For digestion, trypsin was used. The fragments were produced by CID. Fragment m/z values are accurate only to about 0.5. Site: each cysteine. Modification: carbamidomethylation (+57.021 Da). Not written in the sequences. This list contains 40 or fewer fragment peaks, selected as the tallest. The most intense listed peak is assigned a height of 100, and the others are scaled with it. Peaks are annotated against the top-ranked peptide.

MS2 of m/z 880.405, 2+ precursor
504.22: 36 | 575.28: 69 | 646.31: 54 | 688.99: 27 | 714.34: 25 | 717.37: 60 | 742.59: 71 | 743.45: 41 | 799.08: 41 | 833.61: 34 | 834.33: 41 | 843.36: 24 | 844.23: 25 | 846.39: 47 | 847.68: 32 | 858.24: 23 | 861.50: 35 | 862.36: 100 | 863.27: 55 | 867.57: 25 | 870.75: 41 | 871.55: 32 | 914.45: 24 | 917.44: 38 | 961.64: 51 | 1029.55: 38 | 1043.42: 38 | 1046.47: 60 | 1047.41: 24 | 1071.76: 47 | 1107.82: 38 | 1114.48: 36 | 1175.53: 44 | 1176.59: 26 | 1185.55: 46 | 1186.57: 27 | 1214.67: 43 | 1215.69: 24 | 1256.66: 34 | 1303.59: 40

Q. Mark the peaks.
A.
| m/z | ion |
|---|---|
| 504.22 | y4 |
| 575.28 | y5 |
| 646.31 | y6 |
| 717.37 | y7 |
| 846.39 | y8 |
| 917.44 | y9 |
| 1046.47 | y10 |
| 1175.53 | y11 |
| 1303.59 | y12 |
| 714.34 | b6 |
| 843.36 | b7 |
| 914.45 | b8 |
| 1043.42 | b9 |
| 1114.48 | b10 |
| 1185.55 | b11 |
| 1256.66 | b12 |
| 1047.41 | y10 isotope |
| 1176.59 | y11 isotope |
| 1186.57 | b11 isotope |

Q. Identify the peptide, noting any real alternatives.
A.
* VEEVQEEAEAAAEEAR 0.99

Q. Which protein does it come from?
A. PPM-type phosphatase domain-containing protein (CHLRE_01g010250v5, A0A2K3E5D3), residues 1378 to 1393.